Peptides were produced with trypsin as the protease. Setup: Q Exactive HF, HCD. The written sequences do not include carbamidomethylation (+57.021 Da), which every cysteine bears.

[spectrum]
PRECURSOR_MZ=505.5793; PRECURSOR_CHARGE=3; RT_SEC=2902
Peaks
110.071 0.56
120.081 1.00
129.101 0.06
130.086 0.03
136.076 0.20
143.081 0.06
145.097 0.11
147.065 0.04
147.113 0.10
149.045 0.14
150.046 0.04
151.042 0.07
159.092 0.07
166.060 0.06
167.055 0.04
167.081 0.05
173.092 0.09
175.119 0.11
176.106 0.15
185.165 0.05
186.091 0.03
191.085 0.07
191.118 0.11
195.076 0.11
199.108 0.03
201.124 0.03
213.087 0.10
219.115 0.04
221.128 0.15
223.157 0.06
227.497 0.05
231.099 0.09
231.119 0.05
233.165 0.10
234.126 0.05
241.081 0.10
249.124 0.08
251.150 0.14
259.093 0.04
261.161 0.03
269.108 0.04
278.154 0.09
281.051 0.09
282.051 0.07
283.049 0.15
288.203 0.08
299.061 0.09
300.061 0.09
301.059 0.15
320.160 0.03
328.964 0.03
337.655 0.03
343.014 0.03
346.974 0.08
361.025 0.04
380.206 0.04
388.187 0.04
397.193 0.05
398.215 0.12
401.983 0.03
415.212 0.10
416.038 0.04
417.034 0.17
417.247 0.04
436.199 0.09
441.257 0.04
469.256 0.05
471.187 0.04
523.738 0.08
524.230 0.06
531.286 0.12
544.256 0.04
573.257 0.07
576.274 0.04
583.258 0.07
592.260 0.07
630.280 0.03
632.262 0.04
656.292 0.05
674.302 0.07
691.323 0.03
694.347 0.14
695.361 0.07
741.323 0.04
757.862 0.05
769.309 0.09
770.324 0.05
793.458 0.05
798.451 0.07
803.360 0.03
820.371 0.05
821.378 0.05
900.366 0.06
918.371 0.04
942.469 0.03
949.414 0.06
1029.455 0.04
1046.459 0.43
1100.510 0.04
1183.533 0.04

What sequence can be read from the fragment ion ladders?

Precursor: m/z 505.5793; charge: 3+; neutral mass: 1513.716 Da.

Reading the y ions from the C-terminus, with water plus a proton (19.018) as the start:
y1 147.113: +128.095 = K
y2 278.154: +131.041 = M
y3 415.212: +137.058 = H
y4 544.256: +129.044 = E
y5 691.323: +147.067 = F
y6 820.371: +129.048 = E
y7 949.414: +129.043 = E
y8 1046.459: +97.045 = P
y9 1183.533: +137.074 = H
What remains between the final y ion and the whole peptide (MH+)? 331.19 = residues not identified by this step

b series from the N-terminal end, starting value H+ (1.007):
b2 219.115: +218.108 = maybe A + F; order not shown
b4 469.256: +250.141 = maybe H + L/I; order not shown
b6 695.361: +226.105 = maybe E + P; order not shown
b? 1100.510: +405.149 = residues not identified by this step
Difference between MH+ less water and the last b ion: 396.20 = residues not identified by this step

From b 219.115, y 1183.533 and the neutral mass: 113.08 = L/I

Partial sequence: [gap 218.108]LHPEEFEHMK. Each L may be isoleucine.

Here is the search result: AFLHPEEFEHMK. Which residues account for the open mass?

The gap of 218.108 is AF, calculated 218.106.
The peptide's calculated mass is 1513.702 Da.

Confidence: 0.90
Fragment ions: {"110.071": "immonium H", "120.081": "immonium F", "129.101": "y1-H2O", "130.086": "y1-NH3", "147.113": "y1", "191.118": "a2", "219.115": "b2", "278.154": "y2", "337.655": "y5-NH3(2+)", "415.212": "y3", "469.256": "b4", "523.738": "y8(2+)", "544.256": "y4", "583.258": "y9-H2O(2+)", "592.260": "y9(2+)", "632.262": "internal-PEEFE", "674.302": "y5-NH3", "691.323": "y5", "695.361": "b6", "757.862": "precursor(2+)", "820.371": "y6", "821.378": "y6 13C", "949.414": "y7", "1046.459": "y8", "1100.510": "b9", "1183.533": "y9"}